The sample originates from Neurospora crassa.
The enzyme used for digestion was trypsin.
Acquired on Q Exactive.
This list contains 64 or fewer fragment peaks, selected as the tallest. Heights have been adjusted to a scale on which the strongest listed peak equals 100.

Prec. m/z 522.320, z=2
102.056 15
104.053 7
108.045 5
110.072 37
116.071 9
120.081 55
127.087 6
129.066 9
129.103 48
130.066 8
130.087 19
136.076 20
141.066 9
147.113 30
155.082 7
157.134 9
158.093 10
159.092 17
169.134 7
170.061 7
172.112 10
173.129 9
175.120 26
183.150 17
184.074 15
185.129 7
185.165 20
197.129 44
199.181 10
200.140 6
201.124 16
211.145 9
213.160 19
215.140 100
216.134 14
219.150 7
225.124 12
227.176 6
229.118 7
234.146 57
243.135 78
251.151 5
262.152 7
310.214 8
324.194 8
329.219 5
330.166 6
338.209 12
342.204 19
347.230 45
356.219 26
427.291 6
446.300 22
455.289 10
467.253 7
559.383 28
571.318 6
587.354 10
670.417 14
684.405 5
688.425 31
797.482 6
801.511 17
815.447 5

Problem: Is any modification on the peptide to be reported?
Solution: No, nothing to report.

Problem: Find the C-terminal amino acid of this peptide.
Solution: K, lysine.

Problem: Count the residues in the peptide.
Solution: Number of residues: 9.

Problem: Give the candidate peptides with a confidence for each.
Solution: ELLELVLSK
Confidence: 99%

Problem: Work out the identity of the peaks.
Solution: 102.056 (a1), 129.103 (y1-H2O), 130.087 (y1-NH3), 147.113 (y1), 173.129 (int(LS-CO)), 185.165 (int(LV-CO)), 199.181 (int(LL-CO)), 201.124 (int(LS)), 213.160 (int(LV)), 215.140 (a2), 216.134 (y2-H2O), 225.124 (b2-H2O), 227.176 (int(LL)), 234.146 (y2), 243.135 (b2), 324.194 (int(ELV-H2O)), 329.219 (y3-H2O), 338.209 (b3-H2O), 342.204 (int(ELV)), 347.230 (y3), 356.219 (b3), 446.300 (y4), 455.289 (int(LELV)), 467.253 (b4-H2O), 559.383 (y5), 670.417 (y6-H2O), 688.425 (y6), 801.511 (y7)

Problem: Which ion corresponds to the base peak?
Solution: m/z 215.140 is a2: the first 2 residues (EL), charge 1+, minus CO.

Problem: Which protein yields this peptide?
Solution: dynamin GTPase (NCU01255, F5HC00), residues 880 to 888.

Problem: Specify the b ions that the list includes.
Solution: b2 and b3.